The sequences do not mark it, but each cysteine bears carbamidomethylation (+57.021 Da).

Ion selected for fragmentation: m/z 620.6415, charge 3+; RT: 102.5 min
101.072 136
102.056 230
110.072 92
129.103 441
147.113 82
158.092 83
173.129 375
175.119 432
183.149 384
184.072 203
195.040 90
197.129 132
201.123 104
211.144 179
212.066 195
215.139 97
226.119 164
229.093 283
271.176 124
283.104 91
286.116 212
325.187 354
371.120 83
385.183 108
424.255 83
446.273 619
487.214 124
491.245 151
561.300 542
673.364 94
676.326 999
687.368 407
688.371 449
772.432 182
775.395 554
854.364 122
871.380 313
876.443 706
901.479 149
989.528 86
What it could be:
* NNGVKDNELTVDDSALR - very strong
Monoisotopic mass: 1858.9021 Da; Bonds covered: 10 of 16; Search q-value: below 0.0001; Neutral mass: 1858.903 Da; Order taken from the database: K5-E8, S14-L16
Peak identities:
101.072 136 unassigned
102.056 230 immonium E
110.072 92 unassigned
129.103 441 unassigned
147.113 82 unassigned
158.092 83 y1-NH3
173.129 375 internal TV-CO
175.119 432 y1
183.149 384 unassigned
184.072 203 unassigned
195.040 90 unassigned
197.129 132 internal LT-H2O
201.123 104 internal TV
211.144 179 unassigned
212.066 195 b2-NH3
215.139 97 internal LT
226.119 164 unassigned
229.093 283 b2
271.176 124 y2-NH3
283.104 91 unassigned
286.116 212 b3
325.187 354 unassigned
371.120 83 unassigned
385.183 108 b4
424.255 83 unassigned
446.273 619 y4
487.214 124 internal KDNE
491.245 151 unassigned
561.300 542 y5
673.364 94 unassigned
676.326 999 y6
687.368 407 unassigned
688.371 449 unassigned
772.432 182 unassigned
775.395 554 y7
854.364 122 b8-NH3
871.380 313 unassigned
876.443 706 y8
901.479 149 unassigned
989.528 86 y9

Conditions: The sample originates from Bordetella bronchiseptica. The sample: material: cells; medium: Stainer-Scholte medium. Enzyme used for proteolysis: trypsin. Instrument | Q Exactive.